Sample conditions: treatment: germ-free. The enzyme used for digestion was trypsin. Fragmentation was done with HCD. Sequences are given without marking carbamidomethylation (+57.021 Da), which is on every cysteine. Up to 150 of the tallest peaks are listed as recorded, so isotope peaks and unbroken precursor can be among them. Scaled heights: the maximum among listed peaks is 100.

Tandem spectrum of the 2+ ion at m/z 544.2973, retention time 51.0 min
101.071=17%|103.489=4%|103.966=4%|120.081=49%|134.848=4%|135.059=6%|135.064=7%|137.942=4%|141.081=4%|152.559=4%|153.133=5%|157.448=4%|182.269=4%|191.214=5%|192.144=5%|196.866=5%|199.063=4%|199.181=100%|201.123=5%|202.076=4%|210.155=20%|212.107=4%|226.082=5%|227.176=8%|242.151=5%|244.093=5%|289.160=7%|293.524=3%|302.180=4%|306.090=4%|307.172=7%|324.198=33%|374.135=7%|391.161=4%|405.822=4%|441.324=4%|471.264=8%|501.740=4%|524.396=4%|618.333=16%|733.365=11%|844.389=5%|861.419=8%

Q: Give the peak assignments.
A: 153.133 y1; 210.155 y2; 324.198 y3; 471.264 y4; 618.333 y5; 733.365 y6; 861.419 y7; 227.176 b2; 192.144 y2-H2O; 307.172 y3-NH3; 844.389 y7-NH3; 199.181 a2; 242.151 int. LQ; 244.093 int. QD; 391.161 int. QDF; 101.071 imm Q; 120.081 imm F

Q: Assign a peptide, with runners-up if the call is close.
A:
1. LLQDFFNGK[+6.0201], near certain, 99%

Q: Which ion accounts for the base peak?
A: Assignment for m/z 199.181: a2, i.e. the first 2 residues (LL), charge 1+, minus CO.